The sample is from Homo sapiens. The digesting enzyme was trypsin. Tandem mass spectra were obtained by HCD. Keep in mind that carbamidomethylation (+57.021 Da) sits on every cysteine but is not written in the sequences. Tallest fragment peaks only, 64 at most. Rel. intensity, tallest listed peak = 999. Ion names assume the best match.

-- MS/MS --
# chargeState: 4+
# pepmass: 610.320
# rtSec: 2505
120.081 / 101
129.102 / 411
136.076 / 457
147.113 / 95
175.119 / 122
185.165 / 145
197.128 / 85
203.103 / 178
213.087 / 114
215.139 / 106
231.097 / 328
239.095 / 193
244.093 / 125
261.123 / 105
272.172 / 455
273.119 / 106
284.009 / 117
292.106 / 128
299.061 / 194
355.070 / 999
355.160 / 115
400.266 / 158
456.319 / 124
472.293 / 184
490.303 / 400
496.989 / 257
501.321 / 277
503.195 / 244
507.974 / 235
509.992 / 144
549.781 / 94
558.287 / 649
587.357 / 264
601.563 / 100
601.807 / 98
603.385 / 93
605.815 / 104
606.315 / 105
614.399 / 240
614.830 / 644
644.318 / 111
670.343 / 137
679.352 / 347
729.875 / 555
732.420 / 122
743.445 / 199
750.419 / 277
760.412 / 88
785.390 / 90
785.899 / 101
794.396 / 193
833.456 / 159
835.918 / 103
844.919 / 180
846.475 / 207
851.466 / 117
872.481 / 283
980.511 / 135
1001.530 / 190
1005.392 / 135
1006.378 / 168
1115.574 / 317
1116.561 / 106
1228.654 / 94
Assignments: 175.119 = y1, 272.172 = y2, 400.266 = y3, 614.399 = y5, 743.445 = y6, 872.481 = y7, 1001.530 = y8, 1115.574 = y9, 558.287 = y9++, 1228.654 = y10, 614.830 = y10++, 679.352 = y11++, 729.875 = y12++, 794.396 = y13++, 844.919 = y14++, 490.303 = b4, 587.357 = b5, 750.419 = b6, 851.466 = b7, 980.511 = b8, 606.315 = y10-NH3++, 670.343 = y11-H2O++, 785.390 = y13-H2O++, 835.918 = y14-H2O++, 472.293 = b4-H2O, 833.456 = b7-H2O, 605.815 = prec-H2O++++, 197.128 = LT-H2O internal, 203.103 = TE-CO internal, 213.087 = TE-H2O internal, 215.139 = LT internal, 231.097 = TE internal, 244.093 = NE internal, 261.123 = PY internal, 120.081 = immonium F, 136.076 = immonium Y, 785.899 = y13-H2O++ 13C
Best candidate: KLFTPYTETEINEEELTKPR
Posterior probability: 90%
Alternatives: none
PTMs: none | Chemical formula: C109H172N26O37 | Theoretical neutral mass: 2437.2377 Da | Intensity explained: 62% | Protein match: Rab proteins geranylgeranyltransferase component A 2 (CHML, P26374) | Protein positions: 528-547 | Organism: Homo sapiens | Precursor neutral mass: 2437.251 Da | Order not shown by the fragments: K1-T4, L16-T17